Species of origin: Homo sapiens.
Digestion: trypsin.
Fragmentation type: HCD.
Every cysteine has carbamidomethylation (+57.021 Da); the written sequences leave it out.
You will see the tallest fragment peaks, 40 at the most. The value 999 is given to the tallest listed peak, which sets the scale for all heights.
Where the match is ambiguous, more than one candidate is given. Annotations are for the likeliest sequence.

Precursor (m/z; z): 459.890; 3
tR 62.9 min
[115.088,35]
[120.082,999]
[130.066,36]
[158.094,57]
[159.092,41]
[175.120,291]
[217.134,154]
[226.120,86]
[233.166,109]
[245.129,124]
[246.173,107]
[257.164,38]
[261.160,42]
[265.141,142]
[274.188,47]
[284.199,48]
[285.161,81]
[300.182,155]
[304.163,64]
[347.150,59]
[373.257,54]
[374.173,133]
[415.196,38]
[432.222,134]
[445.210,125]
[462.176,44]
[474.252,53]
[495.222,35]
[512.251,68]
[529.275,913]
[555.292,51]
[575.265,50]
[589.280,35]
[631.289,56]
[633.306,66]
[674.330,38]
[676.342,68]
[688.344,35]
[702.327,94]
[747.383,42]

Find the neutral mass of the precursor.
With 1.00728 as the proton mass, (m/z − 1.00728) × 3 = 1376.648 Da.

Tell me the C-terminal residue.
The residue is arginine (R).

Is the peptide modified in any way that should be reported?
No reportable modification.

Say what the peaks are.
[(120.082, "imm F"), (529.275, "y4"), (175.120, "y1"), (217.134, "internal PF-CO"), (265.141, "y4++"), (432.222, "y3"), (374.173, "internal PFE"), (445.210, "internal APFE"), (245.129, "internal PF"), (702.327, "b6"), (226.120, "internal PQ"), (676.342, "y5"), (512.251, "y8++"), (304.163, "y2"), (158.094, "y1-NH3"), (631.289, "b5"), (747.383, "y6"), (159.092, "imm W"), (674.330, "a6"), (415.196, "y3-NH3"), (495.222, "internal FEAF")]

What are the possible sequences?
WAPFEAFPQER - probable

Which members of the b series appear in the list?
b5 and b6.